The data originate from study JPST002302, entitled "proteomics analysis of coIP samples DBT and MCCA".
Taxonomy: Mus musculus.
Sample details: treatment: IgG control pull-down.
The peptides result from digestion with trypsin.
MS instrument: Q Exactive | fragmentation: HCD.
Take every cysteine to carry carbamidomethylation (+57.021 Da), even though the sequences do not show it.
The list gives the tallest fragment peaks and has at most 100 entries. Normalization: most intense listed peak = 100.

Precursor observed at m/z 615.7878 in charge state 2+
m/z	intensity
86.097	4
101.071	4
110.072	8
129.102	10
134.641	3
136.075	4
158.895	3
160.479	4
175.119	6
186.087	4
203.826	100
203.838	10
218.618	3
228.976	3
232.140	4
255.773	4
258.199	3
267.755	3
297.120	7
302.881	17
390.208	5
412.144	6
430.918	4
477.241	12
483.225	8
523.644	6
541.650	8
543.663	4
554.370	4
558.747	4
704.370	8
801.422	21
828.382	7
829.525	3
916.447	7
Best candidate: EGQDPNLSSAGR (prob. 99%)
Error: -2.1 ppm
Explained intensity: 26%
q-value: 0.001
From protein: Papilin (Papln, Q9EPX2)
Residues: 591-602
Protein's organism: Mus musculus
Order taken from the database: E1-Q3, N6-L7, S9-A10
Assignments: Imm-L/I at 86.10, Imm-Q at 101.07, y1 at 175.12, y2 at 232.14, b3-H2O at 297.12, y4 at 390.21, b4-H2O at 412.14, y5 at 477.24, y7 at 704.37, y8 at 801.42, y9 at 916.45